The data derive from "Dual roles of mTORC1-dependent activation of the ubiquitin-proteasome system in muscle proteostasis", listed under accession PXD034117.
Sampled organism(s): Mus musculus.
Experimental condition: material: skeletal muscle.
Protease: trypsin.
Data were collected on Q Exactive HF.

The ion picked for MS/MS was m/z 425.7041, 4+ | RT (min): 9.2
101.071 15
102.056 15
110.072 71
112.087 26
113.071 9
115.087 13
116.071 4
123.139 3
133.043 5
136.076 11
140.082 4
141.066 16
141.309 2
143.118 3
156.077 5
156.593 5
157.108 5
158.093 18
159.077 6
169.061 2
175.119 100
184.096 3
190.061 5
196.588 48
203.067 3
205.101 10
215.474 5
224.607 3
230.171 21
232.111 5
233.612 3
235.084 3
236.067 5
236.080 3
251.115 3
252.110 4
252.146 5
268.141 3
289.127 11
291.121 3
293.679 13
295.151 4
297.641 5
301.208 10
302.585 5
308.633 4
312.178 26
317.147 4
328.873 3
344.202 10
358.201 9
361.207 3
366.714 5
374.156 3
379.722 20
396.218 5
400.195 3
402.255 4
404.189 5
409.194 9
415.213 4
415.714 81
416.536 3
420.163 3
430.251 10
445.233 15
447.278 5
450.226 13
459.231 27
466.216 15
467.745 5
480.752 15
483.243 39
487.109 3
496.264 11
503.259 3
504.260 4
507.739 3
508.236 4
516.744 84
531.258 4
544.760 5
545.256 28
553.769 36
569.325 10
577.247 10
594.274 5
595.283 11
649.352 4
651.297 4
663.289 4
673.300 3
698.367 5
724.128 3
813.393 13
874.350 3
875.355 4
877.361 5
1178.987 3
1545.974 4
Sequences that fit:
1. (tmt)-AEREDSDGQGNHR [0.99]
PTMs: a TMT 6/10/11-plex tag on the N-terminus | Formula: C63[13C]4H107N24[15N]O27 | Intensity explained: 63% | Bonds covered: 11 of 12 | Organism: Mus musculus | Measured neutral mass: 1698.787 Da
Assignments: {"y1": 175.119, "y2": 312.178, "y2(2+)": 156.593, "y4": 483.243, "b1": 301.208, "b2": 430.251, "b3(2+)": 293.679, "b4(2+)": 358.201, "b5(2+)": 415.714, "b6(2+)": 459.231, "b7(2+)": 516.744, "b8(2+)": 545.256, "y1-18": 157.108, "y1-17": 158.093, "y2-17": 295.151, "y3-17": 409.194, "y3-17(2+)": 205.101, "y4-17": 466.216, "y4-17(2+)": 233.612, "y5-17": 594.274, "y5-17(2+)": 297.641, "y6-17": 651.297, "b3-17": 569.325, "b4-17": 698.367, "b5-17": 813.393, "b6-18(2+)": 450.226, "b7-18(2+)": 507.739, "b7-17(2+)": 508.236, "a2": 402.255, "internal-DS": 203.067, "internal-NH": 252.110, "imm Q": 101.071, "imm E": 102.056, "imm H": 110.072, "imm R-17": 112.087, "whole tag": 230.171}